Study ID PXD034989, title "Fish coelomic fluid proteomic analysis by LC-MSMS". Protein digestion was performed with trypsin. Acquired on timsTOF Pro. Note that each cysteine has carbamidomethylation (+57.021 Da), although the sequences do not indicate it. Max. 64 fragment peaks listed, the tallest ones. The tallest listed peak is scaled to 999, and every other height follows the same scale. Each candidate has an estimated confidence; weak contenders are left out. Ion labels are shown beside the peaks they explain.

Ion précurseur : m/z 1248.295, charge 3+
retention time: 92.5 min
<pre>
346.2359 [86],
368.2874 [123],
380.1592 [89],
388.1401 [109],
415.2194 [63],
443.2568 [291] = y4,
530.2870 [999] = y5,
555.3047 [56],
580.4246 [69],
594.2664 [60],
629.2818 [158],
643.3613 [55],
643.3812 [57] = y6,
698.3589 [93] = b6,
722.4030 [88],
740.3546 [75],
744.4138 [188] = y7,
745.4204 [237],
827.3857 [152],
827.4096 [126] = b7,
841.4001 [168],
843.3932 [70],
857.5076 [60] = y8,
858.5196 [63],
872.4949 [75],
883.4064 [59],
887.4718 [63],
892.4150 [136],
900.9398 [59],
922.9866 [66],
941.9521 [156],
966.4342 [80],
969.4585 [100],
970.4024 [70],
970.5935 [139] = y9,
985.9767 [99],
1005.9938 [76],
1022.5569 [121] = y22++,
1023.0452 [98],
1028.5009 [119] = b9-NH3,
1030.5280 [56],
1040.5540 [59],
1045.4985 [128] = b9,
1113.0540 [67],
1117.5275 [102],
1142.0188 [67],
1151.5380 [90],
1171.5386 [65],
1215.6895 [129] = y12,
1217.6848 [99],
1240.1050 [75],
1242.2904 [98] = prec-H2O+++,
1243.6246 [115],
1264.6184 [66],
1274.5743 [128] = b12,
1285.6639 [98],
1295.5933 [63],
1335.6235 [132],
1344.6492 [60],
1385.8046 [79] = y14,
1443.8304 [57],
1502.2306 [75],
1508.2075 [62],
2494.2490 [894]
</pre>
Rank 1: WVQGNIEAFGGDPQTVTVAGDSAGGISASILTLSPQAK
Probability correct: 0.90
Theoretical neutral mass: 3741.8850 Da; Intensity explained: 35%; Protein: Carboxylic ester hydrolase (ces3, A0A8C9ZGY3); Observed mass: 3741.863 Da